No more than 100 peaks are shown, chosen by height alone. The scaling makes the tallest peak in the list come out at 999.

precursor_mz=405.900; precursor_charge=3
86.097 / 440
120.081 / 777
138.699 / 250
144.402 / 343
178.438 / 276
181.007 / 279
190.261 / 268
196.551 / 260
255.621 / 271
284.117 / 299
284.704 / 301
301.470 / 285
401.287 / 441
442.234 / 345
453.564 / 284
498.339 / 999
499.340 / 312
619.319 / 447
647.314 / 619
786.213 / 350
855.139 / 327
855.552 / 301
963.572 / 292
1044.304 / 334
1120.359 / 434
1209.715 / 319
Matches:
1. VRDFEAPLIR, probability 90%
Modifications: none
Calculated monoisotopic mass: 1214.6772 Da
From protein: Zgc:136472 (zgc:136472, A0A671XCP7)
Observed mass: 1214.678 Da
Order not fixed by the main ion series: V1-E5, L8-R10
Marked peaks:
401.287: y3 +LIR
498.339: y4 +P
647.314: b5
120.081: b2-NH3(2+)
619.319: a5
86.097: immonium L/I
499.340: y4 isotope

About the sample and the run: The specimen is from Sparus aurata. Sample conditions: material: liver; trial: hypoxia; time: 48 h. The digesting enzyme was trypsin. MS/MS acquired on Q Exactive.